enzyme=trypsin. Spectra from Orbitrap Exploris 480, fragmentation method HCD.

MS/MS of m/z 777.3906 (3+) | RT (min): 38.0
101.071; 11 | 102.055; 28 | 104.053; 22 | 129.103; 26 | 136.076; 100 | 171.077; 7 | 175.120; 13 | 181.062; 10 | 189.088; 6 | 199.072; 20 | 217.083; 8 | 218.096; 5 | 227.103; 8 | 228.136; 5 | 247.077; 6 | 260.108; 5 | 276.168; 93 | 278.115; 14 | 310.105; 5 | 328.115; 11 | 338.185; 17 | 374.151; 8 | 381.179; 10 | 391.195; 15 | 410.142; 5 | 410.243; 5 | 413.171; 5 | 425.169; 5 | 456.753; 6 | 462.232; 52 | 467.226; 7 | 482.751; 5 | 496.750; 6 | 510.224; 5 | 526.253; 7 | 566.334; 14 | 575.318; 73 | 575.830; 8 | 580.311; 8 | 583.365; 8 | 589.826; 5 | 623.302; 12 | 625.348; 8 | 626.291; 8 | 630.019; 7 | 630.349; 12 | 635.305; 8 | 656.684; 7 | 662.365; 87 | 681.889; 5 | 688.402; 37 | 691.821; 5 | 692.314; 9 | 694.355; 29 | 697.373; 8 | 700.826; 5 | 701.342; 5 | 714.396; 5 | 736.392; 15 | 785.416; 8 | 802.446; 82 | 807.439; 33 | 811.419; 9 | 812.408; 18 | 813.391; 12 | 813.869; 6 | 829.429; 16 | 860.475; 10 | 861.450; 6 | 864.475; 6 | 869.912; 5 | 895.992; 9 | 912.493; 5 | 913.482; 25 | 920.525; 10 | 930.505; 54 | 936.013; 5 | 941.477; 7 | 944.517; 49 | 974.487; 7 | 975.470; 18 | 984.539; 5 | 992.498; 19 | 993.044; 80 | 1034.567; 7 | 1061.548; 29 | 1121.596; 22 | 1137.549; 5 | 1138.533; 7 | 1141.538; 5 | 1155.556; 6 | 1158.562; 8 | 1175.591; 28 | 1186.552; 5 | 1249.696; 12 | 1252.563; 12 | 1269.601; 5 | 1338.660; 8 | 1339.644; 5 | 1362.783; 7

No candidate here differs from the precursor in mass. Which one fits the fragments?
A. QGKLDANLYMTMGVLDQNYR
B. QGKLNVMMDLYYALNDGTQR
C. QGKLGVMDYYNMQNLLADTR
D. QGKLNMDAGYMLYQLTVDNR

C = QGKLGVMDYYNMQNLLADTR.

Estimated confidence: good, 90%
Explained peaks: imm. Y 136.076, y2 276.168, y7 802.446, y5 575.318, y8 930.505, y4 462.232, y6 688.402, y9 1061.548, y10 1175.591, y8-NH3 913.482, imm. M 104.053, b9 992.498, b9-NH3 975.470, b8-NH3 812.408, b8 829.429, y3 391.195, YN internal 278.115, b6-NH3 566.334, y1 175.120, b11-NH3 1252.563, a1 101.071, b12-NH3^2 692.314, b8-H2O 811.419, b11^2 635.305, b6 583.365, b7-NH3 697.373, y7-NH3 785.416, NMQ internal 374.151, y11 1338.660, y10-NH3 1158.562, b9-H2O 974.487, b10-NH3 1138.533, MD internal 247.077, b10 1155.556, b9^2 496.750, y8-H2O^2 456.753, b12^2 700.826, MQ internal 260.108, b10-H2O 1137.549, b11 1269.601, MDY internal 410.142, y8-H2O 912.493, b7 714.396, b15-NH3^2 869.912, NL internal 228.136, b12-H2O^2 691.821, b4-NH3 410.243
Probable co-eluting peptide: ESEPPADEIIKSNILNLEYR, charge 3, m/z 777.40; its peaks: b2 217.083, y2 338.185, y3 467.226, y4 580.311, y5 694.355, y6 807.439, y7 920.525, y8 1034.567, y9 1121.596, y10 1249.696, y11 1362.783